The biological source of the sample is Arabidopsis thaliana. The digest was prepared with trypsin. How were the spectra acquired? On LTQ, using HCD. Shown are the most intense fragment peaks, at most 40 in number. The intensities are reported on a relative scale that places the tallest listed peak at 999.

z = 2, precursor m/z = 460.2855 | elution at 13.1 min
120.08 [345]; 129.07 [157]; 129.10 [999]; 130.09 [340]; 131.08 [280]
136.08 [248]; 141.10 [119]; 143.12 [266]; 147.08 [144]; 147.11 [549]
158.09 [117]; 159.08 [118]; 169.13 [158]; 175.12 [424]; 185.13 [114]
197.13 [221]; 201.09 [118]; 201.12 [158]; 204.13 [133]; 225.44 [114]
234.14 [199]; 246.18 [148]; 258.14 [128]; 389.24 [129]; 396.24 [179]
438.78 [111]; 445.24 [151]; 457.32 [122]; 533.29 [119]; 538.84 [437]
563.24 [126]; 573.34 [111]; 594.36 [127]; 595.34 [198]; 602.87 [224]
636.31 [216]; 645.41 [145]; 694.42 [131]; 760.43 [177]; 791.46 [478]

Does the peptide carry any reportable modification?
Nope.

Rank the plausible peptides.
1. KPVTFISK - 0.99

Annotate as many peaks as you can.
mz,ion
129.10,y1-H2O+
147.11,y1+
791.46,y7+
120.08,immonium F
130.09,y1-NH3+
234.14,y2+
595.34,y5+
396.24,y7++
445.24,int PVTF
573.34,b5+

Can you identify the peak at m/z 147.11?
Peak at m/z 147.11, assigned y1+: the last residue (K), charge 1+.

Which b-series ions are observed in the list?
b5.

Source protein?
Nitrilase 2 (NIT2, P32962), residues 322 to 329.

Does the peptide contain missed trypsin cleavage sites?
It has none.